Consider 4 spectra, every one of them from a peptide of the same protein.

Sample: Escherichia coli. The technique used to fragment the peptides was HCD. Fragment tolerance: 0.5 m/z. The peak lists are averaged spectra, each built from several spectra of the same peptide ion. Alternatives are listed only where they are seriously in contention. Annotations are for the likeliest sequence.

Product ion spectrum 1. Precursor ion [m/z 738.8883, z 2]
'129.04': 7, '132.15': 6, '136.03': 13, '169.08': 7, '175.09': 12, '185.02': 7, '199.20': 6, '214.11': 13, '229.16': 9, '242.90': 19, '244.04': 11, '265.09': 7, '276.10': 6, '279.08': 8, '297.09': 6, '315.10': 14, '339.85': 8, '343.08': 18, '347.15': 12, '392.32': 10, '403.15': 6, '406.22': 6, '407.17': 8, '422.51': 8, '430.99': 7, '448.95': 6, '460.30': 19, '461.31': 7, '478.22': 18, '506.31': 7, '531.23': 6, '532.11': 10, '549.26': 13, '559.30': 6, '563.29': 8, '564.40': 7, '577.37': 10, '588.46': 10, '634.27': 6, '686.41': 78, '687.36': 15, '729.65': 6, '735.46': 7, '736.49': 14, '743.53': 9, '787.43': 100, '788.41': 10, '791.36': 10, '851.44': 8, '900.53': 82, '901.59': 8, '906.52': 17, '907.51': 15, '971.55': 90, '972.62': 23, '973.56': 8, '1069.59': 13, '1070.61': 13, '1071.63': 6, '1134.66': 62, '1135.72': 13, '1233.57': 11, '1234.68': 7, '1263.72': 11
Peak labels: 787.43 y7; 971.55 y9; 900.53 y8; 686.41 y6; 1134.66 y10; 972.62 y9 iso1; 460.30 y4; 343.08 b4; 478.22 a5; 687.36 y6 iso1; 315.10 a4; 549.26 a6; 136.03 Y immonium; 1135.72 y10 iso1; 214.11 b3; 175.09 y1; 347.15 y3; 1263.72 y11; 788.41 y7 iso1; 791.36 b8; 577.37 b6; 901.59 y8 iso1; 461.31 y4 iso1; 506.31 b5; 276.10 y2; 559.30 b6-H2O
Top candidate: GGVEYAITPEIATR
Estimated probability: 99%

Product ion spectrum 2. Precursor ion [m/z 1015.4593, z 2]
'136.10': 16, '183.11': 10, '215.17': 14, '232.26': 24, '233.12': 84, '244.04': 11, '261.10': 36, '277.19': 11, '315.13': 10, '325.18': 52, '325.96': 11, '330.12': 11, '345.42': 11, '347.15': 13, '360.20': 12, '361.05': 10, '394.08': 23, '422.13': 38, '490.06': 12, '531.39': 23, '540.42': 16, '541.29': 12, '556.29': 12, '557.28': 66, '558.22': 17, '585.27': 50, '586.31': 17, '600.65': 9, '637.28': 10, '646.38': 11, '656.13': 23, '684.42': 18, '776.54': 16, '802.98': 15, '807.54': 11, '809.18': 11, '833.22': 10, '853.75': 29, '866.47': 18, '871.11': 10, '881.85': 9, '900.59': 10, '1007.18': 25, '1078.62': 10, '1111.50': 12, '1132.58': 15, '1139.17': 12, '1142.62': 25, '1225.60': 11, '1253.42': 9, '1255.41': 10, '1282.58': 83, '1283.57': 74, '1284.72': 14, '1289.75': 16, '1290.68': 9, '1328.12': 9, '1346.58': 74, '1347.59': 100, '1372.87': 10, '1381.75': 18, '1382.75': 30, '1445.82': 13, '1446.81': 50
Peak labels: 1346.58 y11; 557.28 a5; 325.18 b3; 585.27 b5; 422.13 b4; 853.75 y14 2+; 1142.62 y9; 232.26 y2; 531.39 y4; 684.42 b6; 866.47 y7; 586.31 b5 iso1; 1289.75 y10; 136.10 Y immonium; 215.17 y2-NH3; 1445.82 y12; 646.38 y5; 345.42 y3; 183.11 a2; 1290.68 y10 iso1
Top candidate: Q(pyro)VNPYVGFEM(ox)GYDWLGR
Estimated probability: 99%

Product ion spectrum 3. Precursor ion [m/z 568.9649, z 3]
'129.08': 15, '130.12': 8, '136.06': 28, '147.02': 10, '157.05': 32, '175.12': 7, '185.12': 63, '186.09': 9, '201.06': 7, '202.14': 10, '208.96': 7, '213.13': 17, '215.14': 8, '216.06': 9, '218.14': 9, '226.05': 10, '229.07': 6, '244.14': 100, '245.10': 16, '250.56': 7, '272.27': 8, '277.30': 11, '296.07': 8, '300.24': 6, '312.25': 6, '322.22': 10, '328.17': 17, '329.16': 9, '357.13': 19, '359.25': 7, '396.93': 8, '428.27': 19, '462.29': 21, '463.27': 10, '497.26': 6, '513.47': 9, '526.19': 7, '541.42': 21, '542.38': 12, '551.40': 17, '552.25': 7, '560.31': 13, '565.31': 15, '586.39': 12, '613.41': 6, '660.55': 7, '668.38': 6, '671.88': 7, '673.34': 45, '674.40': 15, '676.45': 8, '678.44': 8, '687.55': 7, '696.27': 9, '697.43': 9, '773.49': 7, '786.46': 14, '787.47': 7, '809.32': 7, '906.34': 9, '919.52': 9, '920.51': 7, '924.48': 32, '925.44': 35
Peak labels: 244.14 y2; 185.12 b2; 673.34 y6; 157.05 a2; 136.06 Y immonium; 541.42 b5; 428.27 b4; 551.40 b10-H2O 2+; 129.08 y1-H2O; 674.40 y6 iso1; 786.46 y7; 560.31 b10 2+; 586.39 y5; 147.02 y1; 919.52 b8; 787.47 y7 iso1; 359.25 y3; 300.24 b3
Top candidate: ALDQLYSQLSNLDPK
Estimated probability: 99%

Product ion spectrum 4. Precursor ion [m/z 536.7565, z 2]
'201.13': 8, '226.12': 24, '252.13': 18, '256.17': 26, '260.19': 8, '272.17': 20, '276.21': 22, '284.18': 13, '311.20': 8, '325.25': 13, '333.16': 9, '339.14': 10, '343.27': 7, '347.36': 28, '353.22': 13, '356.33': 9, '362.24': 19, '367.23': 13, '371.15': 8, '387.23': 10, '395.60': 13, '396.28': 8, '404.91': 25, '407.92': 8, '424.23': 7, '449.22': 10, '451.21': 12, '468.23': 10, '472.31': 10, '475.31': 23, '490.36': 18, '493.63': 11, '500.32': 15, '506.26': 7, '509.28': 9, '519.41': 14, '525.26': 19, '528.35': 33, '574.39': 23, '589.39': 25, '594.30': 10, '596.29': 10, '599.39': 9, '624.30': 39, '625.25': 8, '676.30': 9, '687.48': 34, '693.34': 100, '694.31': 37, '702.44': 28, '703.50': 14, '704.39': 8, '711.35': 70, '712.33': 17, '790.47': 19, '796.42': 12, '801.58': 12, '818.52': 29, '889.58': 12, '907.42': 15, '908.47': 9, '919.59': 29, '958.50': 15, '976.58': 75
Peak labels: 693.34 b7-H2O; 711.35 b7; 624.30 b6; 694.31 b7-H2O iso1; 362.24 y3; 525.26 b5; 790.47 b8-H2O; 252.13 b2; 712.33 b7 iso1; 958.50 y9; 907.42 b9; 367.23 b3; 451.21 b4-NH3; 468.23 b4; 339.14 a3; 449.22 y4; 908.47 b9 iso1; 625.25 b6 iso1
Top candidate: NHDTGVSPVF
Estimated probability: 99%

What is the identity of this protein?
Outer membrane protein A (ompA, P0A910).

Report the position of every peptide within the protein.
QVNPYVGFEMGYDWLGR (65-81), NHDTGVSPVF (135-144), GGVEYAITPEIATR (146-159), ALDQLYSQLSNLDPK (237-251).

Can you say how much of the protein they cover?
56 of 346 amino acid residues (16%).